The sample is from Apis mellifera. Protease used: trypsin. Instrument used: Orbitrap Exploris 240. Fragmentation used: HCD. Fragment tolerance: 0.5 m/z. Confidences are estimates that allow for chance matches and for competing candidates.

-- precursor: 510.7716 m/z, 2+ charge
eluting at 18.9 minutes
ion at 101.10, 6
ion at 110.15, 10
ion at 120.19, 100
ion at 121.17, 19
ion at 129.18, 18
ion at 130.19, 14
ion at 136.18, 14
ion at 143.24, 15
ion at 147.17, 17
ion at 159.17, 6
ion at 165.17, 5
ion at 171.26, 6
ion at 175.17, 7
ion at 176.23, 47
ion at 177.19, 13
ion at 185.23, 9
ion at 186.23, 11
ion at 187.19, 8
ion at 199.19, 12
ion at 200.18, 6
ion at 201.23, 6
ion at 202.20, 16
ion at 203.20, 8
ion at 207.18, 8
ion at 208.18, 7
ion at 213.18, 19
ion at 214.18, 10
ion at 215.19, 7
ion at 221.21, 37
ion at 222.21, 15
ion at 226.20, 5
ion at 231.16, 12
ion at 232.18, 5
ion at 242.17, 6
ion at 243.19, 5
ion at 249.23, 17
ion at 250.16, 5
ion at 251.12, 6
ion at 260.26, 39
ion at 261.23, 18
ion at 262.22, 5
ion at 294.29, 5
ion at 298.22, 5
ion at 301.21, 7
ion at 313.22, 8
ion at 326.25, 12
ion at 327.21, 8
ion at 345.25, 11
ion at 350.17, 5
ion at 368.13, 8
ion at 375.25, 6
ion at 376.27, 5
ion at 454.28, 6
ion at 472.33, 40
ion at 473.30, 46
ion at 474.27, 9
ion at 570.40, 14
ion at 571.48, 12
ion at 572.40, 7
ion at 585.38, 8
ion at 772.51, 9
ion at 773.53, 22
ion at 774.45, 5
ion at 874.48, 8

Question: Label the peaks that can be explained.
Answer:
129.18	y1-H2O
147.17	y1
221.21	a2
231.16	b2-H2O
242.17	y2-H2O
249.23	b2
260.26	y2
375.25	y3
454.28	y4-H2O
472.33	y4
772.51	y7
874.48	b8

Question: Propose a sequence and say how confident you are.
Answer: FTSNVPDLK (confidence 99%)

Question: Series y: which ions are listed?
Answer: y1, y2, y3, y4 and y7.

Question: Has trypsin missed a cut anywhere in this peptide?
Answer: It has none.

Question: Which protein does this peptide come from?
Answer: LEM domain-containing protein 2 (LOC724620, A0A7M7L9C2), residues 287 to 295.

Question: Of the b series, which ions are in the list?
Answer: b2 and b8.